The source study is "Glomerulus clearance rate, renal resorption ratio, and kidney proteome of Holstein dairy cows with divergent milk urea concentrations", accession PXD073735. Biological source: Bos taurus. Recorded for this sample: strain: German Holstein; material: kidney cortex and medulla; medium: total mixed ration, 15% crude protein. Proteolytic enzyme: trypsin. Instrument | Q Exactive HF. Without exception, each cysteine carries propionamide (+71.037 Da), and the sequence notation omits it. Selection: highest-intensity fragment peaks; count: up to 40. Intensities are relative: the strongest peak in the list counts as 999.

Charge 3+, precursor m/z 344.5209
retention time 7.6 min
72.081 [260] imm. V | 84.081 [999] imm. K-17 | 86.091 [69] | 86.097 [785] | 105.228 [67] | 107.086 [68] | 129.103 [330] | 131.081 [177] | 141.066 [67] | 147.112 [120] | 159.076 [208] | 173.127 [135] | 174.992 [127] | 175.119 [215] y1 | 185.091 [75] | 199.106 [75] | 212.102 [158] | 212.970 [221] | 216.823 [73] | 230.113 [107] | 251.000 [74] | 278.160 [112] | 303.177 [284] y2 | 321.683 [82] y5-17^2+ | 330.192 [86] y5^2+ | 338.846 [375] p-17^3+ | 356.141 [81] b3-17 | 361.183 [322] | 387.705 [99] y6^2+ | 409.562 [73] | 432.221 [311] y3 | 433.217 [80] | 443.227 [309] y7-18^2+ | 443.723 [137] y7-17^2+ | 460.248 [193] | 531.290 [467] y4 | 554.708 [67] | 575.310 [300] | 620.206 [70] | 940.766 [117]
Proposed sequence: KEDKVEQR [confident, 99%]
Mods: none | Elemental formula: C42H74N14O16 | Monoisotopic mass: 1030.5407 Da | Matched intensity: 46% | Backbone bonds with an ion: 6 of 7 | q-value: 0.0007 | From protein: T-complex protein 1 subunit eta (CCT7, Q2NKZ1) | Protein positions: 145-152 | Species: Bos taurus | Precursor neutral mass: 1030.541 Da